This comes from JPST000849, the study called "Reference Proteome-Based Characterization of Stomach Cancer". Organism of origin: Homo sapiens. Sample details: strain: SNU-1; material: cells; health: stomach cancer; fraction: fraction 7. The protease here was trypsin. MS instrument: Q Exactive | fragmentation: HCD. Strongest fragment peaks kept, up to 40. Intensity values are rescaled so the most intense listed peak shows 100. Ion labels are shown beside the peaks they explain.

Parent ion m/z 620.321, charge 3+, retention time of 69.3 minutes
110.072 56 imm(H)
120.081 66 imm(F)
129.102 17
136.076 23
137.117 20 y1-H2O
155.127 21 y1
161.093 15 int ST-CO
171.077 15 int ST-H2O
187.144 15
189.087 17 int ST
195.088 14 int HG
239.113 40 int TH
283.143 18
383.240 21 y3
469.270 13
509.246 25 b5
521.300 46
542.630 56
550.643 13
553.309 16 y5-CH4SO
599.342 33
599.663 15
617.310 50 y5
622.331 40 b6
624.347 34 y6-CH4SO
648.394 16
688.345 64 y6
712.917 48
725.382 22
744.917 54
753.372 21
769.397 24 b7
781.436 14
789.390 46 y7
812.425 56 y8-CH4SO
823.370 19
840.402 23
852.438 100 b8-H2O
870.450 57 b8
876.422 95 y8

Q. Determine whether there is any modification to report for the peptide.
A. The answer is yes: oxidation on M14 and a heavy SILAC label on K17.

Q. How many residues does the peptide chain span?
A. 17 residues.

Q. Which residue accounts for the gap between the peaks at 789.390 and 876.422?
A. Difference 87.032, in line with serine (S) (residue mass 87.032).

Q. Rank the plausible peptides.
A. VNTHGIFTISTASM(+15.99)VEK(+8.01) (very strong)